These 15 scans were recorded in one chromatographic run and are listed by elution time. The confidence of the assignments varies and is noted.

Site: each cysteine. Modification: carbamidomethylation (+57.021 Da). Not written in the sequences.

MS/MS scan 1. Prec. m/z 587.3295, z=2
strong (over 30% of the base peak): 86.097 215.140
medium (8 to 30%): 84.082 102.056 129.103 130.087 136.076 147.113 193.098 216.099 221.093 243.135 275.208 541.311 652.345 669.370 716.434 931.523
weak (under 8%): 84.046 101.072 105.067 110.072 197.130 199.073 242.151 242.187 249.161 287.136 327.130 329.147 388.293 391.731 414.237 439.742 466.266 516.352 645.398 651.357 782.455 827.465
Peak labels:
- 147.113: y1 +K
- 275.208: y2 +K
- 388.293: y3 +L
- 516.352: y4 +Q
- 645.398: y5 +E
- 716.434: y6 +A
- 931.523: y8 +SQ
- 466.266: y8 2+
- 243.135: b2 +LE
- 129.103: y1-H2O
- 130.087: y1-NH3
- 827.465: y7-NH3
- 414.237: y7-NH3 2+
- 215.140: a2
- 216.099: int(SQ)
- 242.151: int(QL)
- 242.187: int(LK)
- 287.136: int(SQA)
- 329.147: int(QAE)
- 84.046: immonium E-H2O
- 84.082: immonium K-NH3
- 86.097: immonium L/I
- 101.072: immonium Q
- 102.056: immonium E
Hits: {"LESQAEQLKK": "99%"}
PTMs: none
Calculated monoisotopic mass: 1172.6401 Da
Matched intensity: 75%
Bond coverage: 7 of 9
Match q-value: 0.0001
Organism: Kuenenia stuttgartiensis

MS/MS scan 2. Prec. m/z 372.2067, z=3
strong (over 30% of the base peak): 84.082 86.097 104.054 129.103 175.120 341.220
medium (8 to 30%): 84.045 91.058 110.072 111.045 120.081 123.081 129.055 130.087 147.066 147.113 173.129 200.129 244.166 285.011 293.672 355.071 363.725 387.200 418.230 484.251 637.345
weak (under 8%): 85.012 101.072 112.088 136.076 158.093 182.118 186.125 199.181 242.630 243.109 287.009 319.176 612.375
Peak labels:
- 175.120: y1 +R
- 387.200: y3 +PD
- 484.251: y4 +P
- 242.630: y4 2+
- 158.093: y1-NH3
- 84.045: immonium Q-NH3
- 84.082: immonium K-NH3
- 86.097: immonium L/I
- 101.072: immonium Q
- 112.088: immonium R-NH3
- 120.081: immonium F
Hits: {"FKNQLPPDR": "90%"}
PTMs: none
Calculated monoisotopic mass: 1113.5931 Da
Matched intensity: 42%
Bond coverage: 3 of 8
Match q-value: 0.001
Organism: Kuenenia stuttgartiensis

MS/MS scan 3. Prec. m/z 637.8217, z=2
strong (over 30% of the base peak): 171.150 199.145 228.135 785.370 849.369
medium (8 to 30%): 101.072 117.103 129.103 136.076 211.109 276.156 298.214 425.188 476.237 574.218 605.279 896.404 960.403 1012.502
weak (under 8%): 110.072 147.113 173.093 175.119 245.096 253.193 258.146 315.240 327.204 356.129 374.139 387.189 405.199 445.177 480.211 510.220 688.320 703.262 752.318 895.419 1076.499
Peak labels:
- 147.113: y1 +K
- 276.156: y2 +E
- 405.199: y3 +E
- 476.237: y4 +A
- 605.279: y5 +E
- 752.318: y6 +M(+15.99)
- 849.369: y7 +P
- 425.188: y7 2+
- 1076.499: y9 +VQ
- 199.145: b2 +VV
- 298.214: b3 +V
- 129.103: y1-H2O
- 258.146: y2-H2O
- 387.189: y3-H2O
- 688.320: y6-CH4SO
- 785.370: y7-CH4SO
- 960.403: y8-NH3
- 480.211: y8-H2O 2+
- 1012.502: y9-CH4SO
- 171.150: a2
- 228.135: int(VQ)
- 245.096: int(PM(+15.99))
- 327.204: int(VVQ)
- 356.129: int(PM(+15.99)E-H2O)
- 374.139: int(PM(+15.99)E)
- 445.177: int(PM(+15.99)EA)
- 574.218: int(PM(+15.99)EAE)
- 703.262: int(PM(+15.99)EAEE)
- 101.072: immonium Q
Hits: {"VVVQPM(+15.99)EAEEK": "99%"}
PTMs: oxidation on M6
Calculated monoisotopic mass: 1273.6224 Da
Matched intensity: 86%
Bond coverage: 9 of 10
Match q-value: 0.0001
Organism: Kuenenia stuttgartiensis

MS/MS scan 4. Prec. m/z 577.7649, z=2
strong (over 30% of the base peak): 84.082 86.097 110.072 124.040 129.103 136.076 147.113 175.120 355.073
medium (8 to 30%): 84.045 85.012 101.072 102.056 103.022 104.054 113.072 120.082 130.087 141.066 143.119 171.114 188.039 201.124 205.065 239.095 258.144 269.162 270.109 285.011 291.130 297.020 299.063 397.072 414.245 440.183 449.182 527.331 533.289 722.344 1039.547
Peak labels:
- 147.113: y1 +K
- 722.344: y6
- 205.065: b2 +GM(+15.99)
- 129.103: y1-H2O
- 130.087: y1-NH3
- 258.144: y2-NH3
- 141.066: b2-CH4SO
- 270.109: b3-CH4SO
- 84.045: immonium E-H2O
- 84.082: immonium K-NH3
- 101.072: immonium Q
- 102.056: immonium E
- 104.054: immonium M
- 120.082: immonium F
Hits: {"GM(+15.99)EVNDFAQK": "90%"}
PTMs: oxidation on M2
Calculated monoisotopic mass: 1153.5074 Da
Matched intensity: 38%
Bond coverage: 3 of 9
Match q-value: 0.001
Organism: Kuenenia stuttgartiensis

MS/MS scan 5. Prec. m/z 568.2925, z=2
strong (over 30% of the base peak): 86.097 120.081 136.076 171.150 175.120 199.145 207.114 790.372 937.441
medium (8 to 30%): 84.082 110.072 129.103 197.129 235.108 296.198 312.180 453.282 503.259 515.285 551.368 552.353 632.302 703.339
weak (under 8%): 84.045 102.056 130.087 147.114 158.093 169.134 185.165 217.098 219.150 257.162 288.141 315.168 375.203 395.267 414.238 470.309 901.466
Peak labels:
- 175.120: y1 +R
- 375.203: y3 +AE
- 503.259: y4 +Q
- 632.302: y5 +E
- 703.339: y6 +A
- 790.372: y7 +S
- 937.441: y8 +F
- 199.145: b2 +VV
- 158.093: y1-NH3
- 171.150: a2
- 207.114: int(FS-CO)
- 217.098: int(FS-H2O)
- 235.108: int(FS)
- 84.045: immonium E-H2O
- 102.056: immonium E
- 120.081: immonium F
Hits: {"VVFSAEQAER": "99%"}
PTMs: none
Calculated monoisotopic mass: 1134.5669 Da
Matched intensity: 61%
Bond coverage: 7 of 9
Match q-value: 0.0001
Organism: Kuenenia stuttgartiensis

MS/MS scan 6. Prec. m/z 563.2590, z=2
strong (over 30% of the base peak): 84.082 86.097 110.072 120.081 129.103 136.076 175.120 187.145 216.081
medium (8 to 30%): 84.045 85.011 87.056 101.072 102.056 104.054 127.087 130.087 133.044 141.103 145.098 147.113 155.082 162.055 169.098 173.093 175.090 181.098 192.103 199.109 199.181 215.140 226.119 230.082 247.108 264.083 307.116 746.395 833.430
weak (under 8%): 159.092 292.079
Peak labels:
- 147.113: y1 +K
- 173.093: b2 +AT
- 129.103: y1-H2O
- 130.087: y1-NH3
- 155.082: b2-H2O
- 226.119: b3-H2O
- 145.098: a2
- 84.045: immonium E-H2O
- 84.082: immonium K-NH3
- 102.056: immonium E
- 104.054: immonium M
- 159.092: immonium W
Hits: {"ATAM(+15.99)AEAWMK": "45%", "ATAMAEAWM(+15.99)K": "15%"}
These differ only in where the modification sits.

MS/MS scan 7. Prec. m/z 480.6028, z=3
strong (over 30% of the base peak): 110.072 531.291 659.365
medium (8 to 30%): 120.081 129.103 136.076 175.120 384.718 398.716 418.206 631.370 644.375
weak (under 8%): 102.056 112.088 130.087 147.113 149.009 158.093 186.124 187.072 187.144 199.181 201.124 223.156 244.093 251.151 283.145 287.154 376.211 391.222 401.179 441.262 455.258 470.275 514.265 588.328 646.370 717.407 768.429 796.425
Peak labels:
- 175.120: y1 +R
- 418.206: y4 +GGE
- 531.291: y5 +L
- 644.375: y6 +L
- 391.222: y7 2+ +H
- 588.328: b6
- 659.365: b7 +A
- 796.425: b8 +H
- 398.716: b8 2+
- 455.258: b9 2+ +L
- 158.093: y1-NH3
- 401.179: y4-NH3
- 514.265: y5-NH3
- 287.154: b2-NH3
- 631.370: a7
- 768.429: a8
- 187.072: int(GE)
- 223.156: int(HL-CO)
- 244.093: int(GGE)
- 251.151: int(HL)
- 102.056: immonium E
- 110.072: immonium H
- 112.088: immonium R-NH3
- 120.081: immonium F
Hits: {"FRVGAGAHLLGGER": "90%"}
PTMs: none
Calculated monoisotopic mass: 1438.7793 Da
Matched intensity: 81%
Bond coverage: 6 of 13
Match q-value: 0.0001
Organism: Kuenenia stuttgartiensis

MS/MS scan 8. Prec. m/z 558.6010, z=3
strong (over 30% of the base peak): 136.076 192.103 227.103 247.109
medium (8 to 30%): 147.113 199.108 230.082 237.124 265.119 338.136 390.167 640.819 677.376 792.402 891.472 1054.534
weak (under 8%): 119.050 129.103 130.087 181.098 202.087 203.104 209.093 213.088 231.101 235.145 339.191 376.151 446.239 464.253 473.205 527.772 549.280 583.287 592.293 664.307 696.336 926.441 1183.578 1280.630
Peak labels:
- 147.113: y1 +K
- 464.253: y4 +GPY
- 677.376: y6 +GR
- 339.191: y6 2+
- 792.402: y7 +D
- 891.472: y8 +V
- 446.239: y8 2+
- 1054.534: y9 +Y
- 527.772: y9 2+
- 1183.578: y10 +E
- 592.293: y10 2+
- 1280.630: y11 +P
- 640.819: y11 2+
- 265.119: b2 +YT
- 129.103: y1-H2O
- 130.087: y1-NH3
- 583.287: y10-H2O 2+
- 696.336: y12-H2O 2+
- 247.109: b2-H2O
- 376.151: b3-H2O
- 473.205: b4-H2O
- 237.124: a2
- 199.108: int(EP-CO)
- 209.093: int(EP-H2O)
- 227.103: int(EP)
- 390.167: int(PEY)
- 136.076: immonium Y
Hits: {"YTEPEYVDGRGPYK": "99%"}
PTMs: none
Calculated monoisotopic mass: 1672.7733 Da
Matched intensity: 79%
Bond coverage: 9 of 13
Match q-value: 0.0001
Organism: Kuenenia stuttgartiensis

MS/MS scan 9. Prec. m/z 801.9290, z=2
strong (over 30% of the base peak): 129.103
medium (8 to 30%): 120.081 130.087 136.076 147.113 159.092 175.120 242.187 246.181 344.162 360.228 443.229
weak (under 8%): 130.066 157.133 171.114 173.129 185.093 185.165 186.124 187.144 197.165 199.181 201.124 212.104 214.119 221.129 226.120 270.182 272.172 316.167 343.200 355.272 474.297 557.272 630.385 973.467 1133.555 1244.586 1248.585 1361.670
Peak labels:
- 147.113: y1 +K
- 246.181: y2 +V
- 474.297: y4 +DI
- 630.385: y6 +GV
- 1133.555: y11
- 1248.585: y12 +D
- 1361.670: y13 +L
- 242.187: b2 +LK
- 355.272: b3 +L
- 973.467: b9
- 1244.586: b12 +GVD
- 129.103: y1-H2O
- 130.087: y1-NH3
Hits: {"LKLDGDEAMGVDIVK": "99%"}
PTMs: none
Calculated monoisotopic mass: 1601.8335 Da
Matched intensity: 49%
Bond coverage: 8 of 14
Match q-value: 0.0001

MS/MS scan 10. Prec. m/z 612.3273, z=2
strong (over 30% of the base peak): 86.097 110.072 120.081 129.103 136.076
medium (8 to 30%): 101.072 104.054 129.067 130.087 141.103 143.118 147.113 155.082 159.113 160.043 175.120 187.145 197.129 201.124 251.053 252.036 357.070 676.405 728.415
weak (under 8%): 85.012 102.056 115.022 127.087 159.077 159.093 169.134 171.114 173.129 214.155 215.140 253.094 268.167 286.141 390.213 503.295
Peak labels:
- 147.113: y1 +K
- 676.405: y6
- 129.067: b2 +GA
- 129.103: y1-H2O
- 130.087: y1-NH3
- 101.072: a2
- 86.097: immonium L/I
- 120.081: immonium F
Hits: {"GAGTFNPATFLK": "90%"}
PTMs: none
Calculated monoisotopic mass: 1222.6346 Da
Matched intensity: 43%
Bond coverage: 3 of 11
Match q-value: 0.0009
Organism: Kuenenia stuttgartiensis

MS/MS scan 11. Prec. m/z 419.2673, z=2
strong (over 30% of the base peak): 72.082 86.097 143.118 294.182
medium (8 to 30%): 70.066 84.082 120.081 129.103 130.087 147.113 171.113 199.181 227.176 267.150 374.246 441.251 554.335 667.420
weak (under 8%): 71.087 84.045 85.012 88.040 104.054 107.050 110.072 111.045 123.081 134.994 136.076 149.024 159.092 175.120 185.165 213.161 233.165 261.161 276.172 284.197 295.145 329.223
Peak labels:
- 147.113: y1 +K
- 294.182: y2 +F
- 441.251: y3 +F
- 554.335: y4 +L
- 667.420: y5 +L
- 171.113: b2 +AV
- 284.197: b3 +L
- 129.103: y1-H2O
- 130.087: y1-NH3
- 276.172: y2-H2O
- 143.118: a2
- 185.165: int(VL-CO)
- 199.181: int(LL-CO)
- 213.161: int(VL)
- 227.176: int(LL)
- 233.165: int(LF-CO)
- 261.161: int(LF)
- 267.150: int(FF-CO)
- 295.145: int(FF)
- 374.246: int(LLF)
- 72.082: immonium V
- 84.082: immonium K-NH3
- 86.097: immonium L/I
- 120.081: immonium F
Hits: {"AVLLFFK": "99%"}
PTMs: none
Calculated monoisotopic mass: 836.5160 Da
Matched intensity: 91%
Bond coverage: 5 of 6
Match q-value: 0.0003
Organism: Kuenenia stuttgartiensis

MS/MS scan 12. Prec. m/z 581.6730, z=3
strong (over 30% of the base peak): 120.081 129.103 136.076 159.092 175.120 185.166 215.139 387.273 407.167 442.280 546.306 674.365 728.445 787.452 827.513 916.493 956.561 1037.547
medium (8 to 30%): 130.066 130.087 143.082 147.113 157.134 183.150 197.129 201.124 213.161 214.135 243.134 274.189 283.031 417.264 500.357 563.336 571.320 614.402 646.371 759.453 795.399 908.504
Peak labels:
- 175.120: y1 +R
- 274.189: y2 +V
- 387.273: y3 +I
- 500.357: y4 +I
- 614.402: y5 +N
- 728.445: y6 +N
- 827.513: y7 +V
- 956.561: y8 +E
- 417.264: b3 +RFL
- 546.306: b4 +E
- 674.365: b5 +Q
- 787.452: b6 +I
- 916.493: b7 +E
- 646.371: a5
- 759.453: a6
- 185.166: int(IV-CO)
- 213.161: int(IV)
- 215.139: int(LE-CO)
- 243.134: int(LE)
- 120.081: immonium F
Hits: {"RFLEQIEVNNIIVR": "99%"}
PTMs: none
Calculated monoisotopic mass: 1741.9839 Da
Matched intensity: 59%
Bond coverage: 11 of 13
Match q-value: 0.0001

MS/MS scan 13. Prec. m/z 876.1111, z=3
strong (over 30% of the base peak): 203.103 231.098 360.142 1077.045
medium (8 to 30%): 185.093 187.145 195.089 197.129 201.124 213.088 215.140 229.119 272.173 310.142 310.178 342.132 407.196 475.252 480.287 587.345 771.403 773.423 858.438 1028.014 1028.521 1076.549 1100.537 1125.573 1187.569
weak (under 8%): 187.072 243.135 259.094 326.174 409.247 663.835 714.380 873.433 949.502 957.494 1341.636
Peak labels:
- 587.345: y5
- 773.423: y6 +W
- 1100.537: y9 +PDD
- 1187.569: y10 +S
- 195.089: b2 +GH
- 949.502: b9
- 475.252: b9 2+
- 663.835: b12 2+ +VYD
Hits: {"GHKPVIAMDVYDISPDDWPETLK": "90%"}
PTMs: none
Calculated monoisotopic mass: 2625.2785 Da
Matched intensity: 15%
Bond coverage: 7 of 22
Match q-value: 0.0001
Organism: Kuenenia stuttgartiensis

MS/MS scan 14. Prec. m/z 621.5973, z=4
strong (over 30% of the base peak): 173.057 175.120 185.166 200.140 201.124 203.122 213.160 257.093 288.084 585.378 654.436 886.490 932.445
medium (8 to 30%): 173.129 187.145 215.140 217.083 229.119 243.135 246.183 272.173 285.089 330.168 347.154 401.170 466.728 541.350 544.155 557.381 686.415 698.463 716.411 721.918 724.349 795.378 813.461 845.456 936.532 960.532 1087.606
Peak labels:
- 246.183: y2 +VK
- 1087.606: y9
- 721.918: y13 2+
- 173.057: b2 +DG
- 288.084: b3 +D
- 401.170: b4 +L
- 330.168: int(SEL)
Hits: {"DGDLVLVSELAGVKKEDLNIEVK": "90%"}
PTMs: none
Calculated monoisotopic mass: 2482.3530 Da
Matched intensity: 19%
Bond coverage: 6 of 22
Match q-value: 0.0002

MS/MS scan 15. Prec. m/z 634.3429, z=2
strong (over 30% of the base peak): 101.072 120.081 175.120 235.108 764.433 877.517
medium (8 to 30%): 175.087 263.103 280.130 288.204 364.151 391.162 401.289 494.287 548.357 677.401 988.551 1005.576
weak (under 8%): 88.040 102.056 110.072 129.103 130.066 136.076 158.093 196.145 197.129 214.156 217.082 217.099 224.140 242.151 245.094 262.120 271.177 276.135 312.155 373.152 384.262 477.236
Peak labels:
- 175.120: y1 +R
- 288.204: y2 +I
- 401.289: y3 +L
- 548.357: y4 +F
- 677.401: y5 +E
- 764.433: y6 +S
- 877.517: y7 +L
- 1005.576: y8 +Q
- 263.103: b2 +DF
- 391.162: b3 +Q
- 158.093: y1-NH3
- 271.177: y2-NH3
- 384.262: y3-NH3
- 988.551: y8-NH3
- 494.287: y8-H2O 2+
- 245.094: b2-H2O
- 373.152: b3-H2O
- 88.040: a1
- 235.108: a2
- 214.156: int(QL-CO)
- 217.082: int(SE)
- 242.151: int(QL)
- 276.135: int(FQ)
- 364.151: int(SEF)
- 477.236: int(LSEF)
- 101.072: immonium Q
- 102.056: immonium E
- 120.081: immonium F
Hits: {"DFQLSEFLIR": "99%"}
PTMs: none
Calculated monoisotopic mass: 1266.6608 Da
Matched intensity: 88%
Bond coverage: 8 of 9
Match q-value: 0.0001
Organism: Kuenenia stuttgartiensis

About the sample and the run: The study covers Candidatus Kuenenia stuttgartensis and Candidatus Brocadia sapporoensis. Sample conditions: material: enrichment culture biomass. Digestion protease: trypsin. Setup: Q Exactive, HCD.